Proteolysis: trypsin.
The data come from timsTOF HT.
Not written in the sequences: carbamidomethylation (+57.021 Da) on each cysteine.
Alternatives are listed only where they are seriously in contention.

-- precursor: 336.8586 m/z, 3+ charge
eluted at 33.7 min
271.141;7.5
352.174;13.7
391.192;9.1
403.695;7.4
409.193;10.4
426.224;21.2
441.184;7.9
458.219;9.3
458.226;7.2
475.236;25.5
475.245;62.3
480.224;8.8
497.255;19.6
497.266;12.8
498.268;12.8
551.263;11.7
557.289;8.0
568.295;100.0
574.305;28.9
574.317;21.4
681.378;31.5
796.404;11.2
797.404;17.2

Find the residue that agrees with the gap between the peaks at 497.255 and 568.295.
A residue mass of 71.037, that of alanine (A), matches the observed gap of 71.040.

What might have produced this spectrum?
IVDIAAGHGR 0.99

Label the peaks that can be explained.
y3-NH3 = 352.174 | y4-NH3 = 409.193 | y4 = 426.224 | y5-NH3 = 480.224 | y5 = 497.255 | y6-NH3 = 551.263 | y6 = 568.295 | y7 = 681.378 | y8 = 796.404

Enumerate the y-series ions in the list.
y4, y5, y6, y7 and y8.

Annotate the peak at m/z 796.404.
m/z 796.404 is assigned as y8, that is, the last 8 residues (DIAAGHGR), charge 1+.